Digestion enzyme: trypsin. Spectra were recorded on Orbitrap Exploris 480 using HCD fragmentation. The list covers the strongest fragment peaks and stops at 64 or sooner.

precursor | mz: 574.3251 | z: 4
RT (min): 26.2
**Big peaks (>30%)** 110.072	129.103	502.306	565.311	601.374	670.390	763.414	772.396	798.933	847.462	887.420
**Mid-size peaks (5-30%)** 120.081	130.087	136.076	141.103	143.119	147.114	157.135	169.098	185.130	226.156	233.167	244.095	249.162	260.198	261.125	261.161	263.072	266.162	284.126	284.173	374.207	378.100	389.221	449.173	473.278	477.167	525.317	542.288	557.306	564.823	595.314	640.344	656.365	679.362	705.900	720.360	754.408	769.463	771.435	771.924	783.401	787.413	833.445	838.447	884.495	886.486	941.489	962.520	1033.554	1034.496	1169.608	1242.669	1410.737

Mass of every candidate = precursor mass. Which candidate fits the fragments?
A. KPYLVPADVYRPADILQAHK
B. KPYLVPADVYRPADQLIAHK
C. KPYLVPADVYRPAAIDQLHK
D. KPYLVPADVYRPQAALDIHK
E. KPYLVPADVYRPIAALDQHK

KPYLVPADVYRPAAIDQLHK, listed as C. The matched b and y ions number 14 for A, 14 for B, 17 for C, 15 for D and 15 for E.

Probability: 0.99
Assignments: imm(H) at 110.072, y1-H2O at 129.103, y1-NH3 at 130.087, imm(Y) at 136.076, internal PA-CO at 141.103, y1 at 147.114, internal AI-CO at 157.135, internal PA at 169.098, internal AI at 185.130, b2 at 226.156, internal DQ at 244.095, internal PY at 261.125, y2-H2O at 266.162, internal PAD at 284.126, y2 at 284.173, internal PYL at 374.207, b3 at 389.221, internal PYLV at 473.278, b4 at 502.306, y4 at 525.317, y15+++ at 565.311, b5 at 601.374, y5 at 640.344, y11++ at 656.365, y12++ at 705.900, y13-H2O++ at 754.408, y13++ at 763.414, b7 at 769.463, b14++ at 771.435, y14++ at 798.933, y15-H2O++ at 838.447, y15++ at 847.462, b8 at 884.495